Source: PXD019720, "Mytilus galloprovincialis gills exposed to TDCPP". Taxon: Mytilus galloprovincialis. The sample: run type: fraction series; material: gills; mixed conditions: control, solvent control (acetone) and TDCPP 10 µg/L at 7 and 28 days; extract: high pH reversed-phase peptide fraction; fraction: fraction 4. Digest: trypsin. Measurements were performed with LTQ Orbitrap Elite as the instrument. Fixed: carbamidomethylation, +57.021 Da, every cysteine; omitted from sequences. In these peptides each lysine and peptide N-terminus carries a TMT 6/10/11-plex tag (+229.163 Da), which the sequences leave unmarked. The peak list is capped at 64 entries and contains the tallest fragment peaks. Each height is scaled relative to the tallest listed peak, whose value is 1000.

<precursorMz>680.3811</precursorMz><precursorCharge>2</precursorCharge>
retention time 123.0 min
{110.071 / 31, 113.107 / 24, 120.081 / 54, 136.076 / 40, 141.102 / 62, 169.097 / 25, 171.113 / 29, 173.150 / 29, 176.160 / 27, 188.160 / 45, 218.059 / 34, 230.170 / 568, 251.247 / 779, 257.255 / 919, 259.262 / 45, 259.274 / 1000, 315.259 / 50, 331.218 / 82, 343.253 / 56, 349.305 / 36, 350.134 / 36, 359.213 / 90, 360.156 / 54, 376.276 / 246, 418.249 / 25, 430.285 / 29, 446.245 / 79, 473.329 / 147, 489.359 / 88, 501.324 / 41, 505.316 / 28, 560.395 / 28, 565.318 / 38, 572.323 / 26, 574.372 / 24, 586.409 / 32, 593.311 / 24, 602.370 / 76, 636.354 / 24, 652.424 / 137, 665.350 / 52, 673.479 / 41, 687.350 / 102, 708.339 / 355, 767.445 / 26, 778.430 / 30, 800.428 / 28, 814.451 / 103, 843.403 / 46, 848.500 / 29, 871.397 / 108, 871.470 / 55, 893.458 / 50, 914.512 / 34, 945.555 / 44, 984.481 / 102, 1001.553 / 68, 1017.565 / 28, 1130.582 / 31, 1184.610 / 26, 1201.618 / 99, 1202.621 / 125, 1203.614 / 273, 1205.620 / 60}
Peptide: ESFDYLK [high]
Chemical formula: C58[13C]8H100N10[15N]2O18; Error: -0.8 ppm; Backbone bonds with an ion: 6 of 6; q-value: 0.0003; Measured neutral mass: 1358.748 Da
Ions assigned:
{110.071 / 31 = none, 113.107 / 24 = none, 120.081 / 54 = immonium F, 136.076 / 40 = immonium Y, 141.102 / 62 = none, 169.097 / 25 = none, 171.113 / 29 = none, 173.150 / 29 = none, 176.160 / 27 = none, 188.160 / 45 = none, 218.059 / 34 = none, 230.170 / 568 = whole tag, 251.247 / 779 = none, 257.255 / 919 = none, 259.262 / 45 = none, 259.274 / 1000 = none, 315.259 / 50 = none, 331.218 / 82 = a1, 343.253 / 56 = none, 349.305 / 36 = none, 350.134 / 36 = internal SFD, 359.213 / 90 = b1, 360.156 / 54 = none, 376.276 / 246 = y1, 418.249 / 25 = a2, 430.285 / 29 = none, 446.245 / 79 = b2, 473.329 / 147 = none, 489.359 / 88 = y2, 501.324 / 41 = none, 505.316 / 28 = none, 560.395 / 28 = none, 565.318 / 38 = a3, 572.323 / 26 = none, 574.372 / 24 = none, 586.409 / 32 = none, 593.311 / 24 = b3, 602.370 / 76 = none, 636.354 / 24 = none, 652.424 / 137 = y3, 665.350 / 52 = none, 673.479 / 41 = none, 687.350 / 102 = none, 708.339 / 355 = b4, 767.445 / 26 = y4, 778.430 / 30 = none, 800.428 / 28 = none, 814.451 / 103 = none, 843.403 / 46 = a5, 848.500 / 29 = none, 871.397 / 108 = b5, 871.470 / 55 = none, 893.458 / 50 = none, 914.512 / 34 = y5, 945.555 / 44 = none, 984.481 / 102 = b6, 1001.553 / 68 = y6, 1017.565 / 28 = none, 1130.582 / 31 = none, 1184.610 / 26 = none, 1201.618 / 99 = none, 1202.621 / 125 = none, 1203.614 / 273 = none, 1205.620 / 60 = none}